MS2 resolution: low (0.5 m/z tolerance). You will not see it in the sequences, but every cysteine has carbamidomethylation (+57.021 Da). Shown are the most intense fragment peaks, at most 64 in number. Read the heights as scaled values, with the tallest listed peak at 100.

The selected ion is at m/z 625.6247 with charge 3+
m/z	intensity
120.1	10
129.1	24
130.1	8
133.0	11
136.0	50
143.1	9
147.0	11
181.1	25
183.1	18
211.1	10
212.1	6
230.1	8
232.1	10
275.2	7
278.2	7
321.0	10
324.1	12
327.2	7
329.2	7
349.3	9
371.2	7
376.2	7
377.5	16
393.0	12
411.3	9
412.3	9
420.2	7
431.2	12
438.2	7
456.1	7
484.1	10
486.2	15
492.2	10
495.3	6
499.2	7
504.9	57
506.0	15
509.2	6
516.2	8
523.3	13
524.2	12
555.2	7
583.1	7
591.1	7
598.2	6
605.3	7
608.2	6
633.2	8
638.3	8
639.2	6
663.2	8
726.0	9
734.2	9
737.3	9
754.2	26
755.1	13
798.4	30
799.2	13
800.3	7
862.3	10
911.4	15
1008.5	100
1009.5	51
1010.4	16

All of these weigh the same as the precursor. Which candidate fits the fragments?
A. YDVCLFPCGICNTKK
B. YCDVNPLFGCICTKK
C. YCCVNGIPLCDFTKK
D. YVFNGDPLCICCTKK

Choose C, YCCVNGIPLCDFTKK.

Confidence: very high
Assignments: y8 = 1008.5, y8++ = 504.9, y8 iso1 = 1009.5, Imm-Y = 136.0, y6 = 798.4, b6 = 754.2, y7 = 911.4, b6 iso1 = 755.1, y6 iso1 = 799.2, y4 = 523.3, b2 = 324.1, y1 = 147.0, b3 = 484.1, Imm-F = 120.1, b6-NH3 = 737.3, b5++ = 349.3, y5 = 638.3, y2 = 275.2, y3 = 376.2, a4 = 555.2, b4 = 583.1